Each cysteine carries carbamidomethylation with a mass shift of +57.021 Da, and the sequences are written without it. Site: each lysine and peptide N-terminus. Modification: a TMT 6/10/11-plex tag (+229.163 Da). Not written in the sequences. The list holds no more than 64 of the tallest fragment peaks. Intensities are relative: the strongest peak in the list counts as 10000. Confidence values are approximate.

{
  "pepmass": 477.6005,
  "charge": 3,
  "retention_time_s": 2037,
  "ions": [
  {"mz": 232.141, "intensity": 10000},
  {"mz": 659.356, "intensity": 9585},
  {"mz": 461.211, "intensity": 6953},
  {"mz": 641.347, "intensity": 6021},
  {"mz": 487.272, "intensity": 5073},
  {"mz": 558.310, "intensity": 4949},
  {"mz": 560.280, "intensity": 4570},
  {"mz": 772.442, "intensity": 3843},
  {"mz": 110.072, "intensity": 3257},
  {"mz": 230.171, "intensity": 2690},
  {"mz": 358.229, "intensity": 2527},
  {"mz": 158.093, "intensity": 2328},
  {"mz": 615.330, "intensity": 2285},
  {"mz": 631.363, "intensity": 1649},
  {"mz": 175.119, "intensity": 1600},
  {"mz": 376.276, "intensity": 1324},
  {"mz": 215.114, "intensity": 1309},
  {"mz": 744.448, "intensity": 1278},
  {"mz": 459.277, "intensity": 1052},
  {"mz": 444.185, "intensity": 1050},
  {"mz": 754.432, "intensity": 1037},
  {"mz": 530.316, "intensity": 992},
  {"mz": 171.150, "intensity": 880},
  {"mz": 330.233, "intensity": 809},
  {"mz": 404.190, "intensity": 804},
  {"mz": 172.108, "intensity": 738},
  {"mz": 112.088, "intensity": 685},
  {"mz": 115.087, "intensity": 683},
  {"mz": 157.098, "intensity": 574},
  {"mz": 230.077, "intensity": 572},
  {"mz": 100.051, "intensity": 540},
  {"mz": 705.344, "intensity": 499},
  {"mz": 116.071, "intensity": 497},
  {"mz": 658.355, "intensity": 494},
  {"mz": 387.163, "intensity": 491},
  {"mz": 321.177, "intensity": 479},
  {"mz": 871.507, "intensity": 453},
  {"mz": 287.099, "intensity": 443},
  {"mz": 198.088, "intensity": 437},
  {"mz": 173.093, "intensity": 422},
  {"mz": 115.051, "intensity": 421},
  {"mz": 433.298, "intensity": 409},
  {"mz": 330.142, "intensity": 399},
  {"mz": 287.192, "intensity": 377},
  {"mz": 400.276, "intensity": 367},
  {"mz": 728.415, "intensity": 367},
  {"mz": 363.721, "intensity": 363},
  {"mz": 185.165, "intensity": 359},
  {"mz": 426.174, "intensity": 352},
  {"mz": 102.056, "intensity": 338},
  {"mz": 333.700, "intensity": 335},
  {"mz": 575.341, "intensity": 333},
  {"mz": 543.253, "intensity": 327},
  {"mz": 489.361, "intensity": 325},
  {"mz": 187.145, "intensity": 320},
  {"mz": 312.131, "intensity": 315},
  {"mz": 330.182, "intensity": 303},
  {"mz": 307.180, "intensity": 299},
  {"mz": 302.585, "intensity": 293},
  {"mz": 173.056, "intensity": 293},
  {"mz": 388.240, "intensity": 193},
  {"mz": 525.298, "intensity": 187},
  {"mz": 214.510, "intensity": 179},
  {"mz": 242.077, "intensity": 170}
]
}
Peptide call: QEATLVVGGDGR (0.99)
Modifications: only the fixed ones
Formula: C57[13C]4H104N17[15N]O21
Theoretical neutral mass: 1429.7728 Da
Precursor mass error: +4.8 ppm
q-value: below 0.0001
From protein: Phosphoglucomutase-1 (Pgm1, Q9D0F9)
Order not fixed by the main ion series: G9-D10
Annotation:
mz,ion
175.119,y1
232.141,y2
404.190,y4
461.211,y5
560.280,y6
358.229,b1
487.272,b2
558.310,b3
659.356,b4
772.442,b5
871.507,b6
158.093,y1-NH3
215.114,y2-NH3
330.142,y3-NH3
387.163,y4-NH3
444.185,y5-NH3
543.253,y6-NH3
641.347,b4-H2O
754.432,b5-H2O
330.233,a1
459.277,a2
530.316,a3
631.363,a4
744.448,a5
115.051,GG internal
157.098,VG internal
173.056,GD internal
173.093,AT internal
230.077,GGD internal
287.099,GGDG internal
102.056,immonium E
112.088,immonium R-NH3
230.171,tag ion

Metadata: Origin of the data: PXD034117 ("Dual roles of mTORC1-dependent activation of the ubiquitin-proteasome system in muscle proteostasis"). Source species: Mus musculus. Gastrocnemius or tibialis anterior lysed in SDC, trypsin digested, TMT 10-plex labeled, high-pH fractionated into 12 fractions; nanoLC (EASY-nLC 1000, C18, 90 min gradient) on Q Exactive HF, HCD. The sample: material: skeletal muscle. Enzyme used for proteolysis: trypsin. MS used: Q Exactive HF.